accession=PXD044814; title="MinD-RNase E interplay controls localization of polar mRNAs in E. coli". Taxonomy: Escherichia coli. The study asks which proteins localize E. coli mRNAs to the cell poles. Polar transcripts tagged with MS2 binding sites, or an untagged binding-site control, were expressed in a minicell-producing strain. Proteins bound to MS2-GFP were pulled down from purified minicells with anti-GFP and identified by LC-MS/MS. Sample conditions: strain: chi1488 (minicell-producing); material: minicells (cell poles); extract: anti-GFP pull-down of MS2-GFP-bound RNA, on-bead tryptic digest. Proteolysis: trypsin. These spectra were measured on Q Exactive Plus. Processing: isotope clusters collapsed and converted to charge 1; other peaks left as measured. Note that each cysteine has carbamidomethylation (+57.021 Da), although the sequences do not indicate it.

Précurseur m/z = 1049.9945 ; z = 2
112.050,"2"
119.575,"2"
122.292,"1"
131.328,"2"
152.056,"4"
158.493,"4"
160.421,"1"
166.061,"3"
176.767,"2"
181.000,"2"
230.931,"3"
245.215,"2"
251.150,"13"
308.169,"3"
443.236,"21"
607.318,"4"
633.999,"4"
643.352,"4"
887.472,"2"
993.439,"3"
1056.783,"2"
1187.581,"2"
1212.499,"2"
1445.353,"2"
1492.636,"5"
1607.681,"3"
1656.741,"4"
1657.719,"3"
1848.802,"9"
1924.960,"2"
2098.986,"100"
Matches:
- IHGLADCMQGEMISLPGNR, probability 0.90
Calculated mass: 2097.9758 Da | Error: -0.6 ppm | Intensity explained: 34% | Bond coverage: 8 of 18 | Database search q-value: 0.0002 | Source protein: ATP synthase subunit alpha (atpA, P0ABB2) | Organism: Escherichia coli
Interpreted peaks:
b(2) 251.150
b(3) 308.169
y(4) 443.236
b(6) 607.318
y(6) 643.352
y(8) 887.472
y(18)++ 993.439
b(11) 1212.499
y(13) 1492.636
y(14) 1607.681
b(15) 1656.741
y(17) 1848.802